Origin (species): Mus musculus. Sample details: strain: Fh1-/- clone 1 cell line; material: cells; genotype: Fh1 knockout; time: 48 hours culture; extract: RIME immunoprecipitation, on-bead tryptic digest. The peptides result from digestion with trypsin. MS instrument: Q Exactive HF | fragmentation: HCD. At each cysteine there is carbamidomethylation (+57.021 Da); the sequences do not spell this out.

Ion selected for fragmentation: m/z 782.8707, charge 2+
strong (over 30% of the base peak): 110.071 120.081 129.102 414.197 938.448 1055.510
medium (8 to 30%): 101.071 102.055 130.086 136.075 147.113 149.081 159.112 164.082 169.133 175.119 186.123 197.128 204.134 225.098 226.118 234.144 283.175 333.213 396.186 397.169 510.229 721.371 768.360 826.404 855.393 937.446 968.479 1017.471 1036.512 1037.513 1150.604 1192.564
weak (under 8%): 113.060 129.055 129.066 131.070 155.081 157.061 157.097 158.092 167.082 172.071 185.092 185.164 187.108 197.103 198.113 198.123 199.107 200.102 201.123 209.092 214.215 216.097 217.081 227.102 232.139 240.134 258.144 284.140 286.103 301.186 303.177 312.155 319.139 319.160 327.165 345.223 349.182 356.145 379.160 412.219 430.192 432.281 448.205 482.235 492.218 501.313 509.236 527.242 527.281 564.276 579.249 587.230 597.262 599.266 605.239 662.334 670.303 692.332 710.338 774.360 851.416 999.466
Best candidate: N[Deamidated]GLSHSLSGFSQSSR 0.80
Observed mass: 1563.727 Da
Fragment assignments:
* 101.071 = immonium Q
* 110.071 = immonium H
* 120.081 = immonium F
* 158.092 = y1-NH3
* 175.119 = y1
* 258.144 = a3
* 349.182 = y3
* 356.145 = b4-NH3
* 379.160 = int SGFS
* 482.235 = a5
* 492.218 = b5-H2O
* 510.229 = b5
* 564.276 = y5
* 579.249 = b6-H2O
* 597.262 = b6
* 692.332 = b7-H2O
* 710.338 = b7
* 768.360 = y7
* 774.360 = precursor-NH3²⁺
* 855.393 = y8
* 968.479 = y9
* 1055.510 = y10
* 1192.564 = y11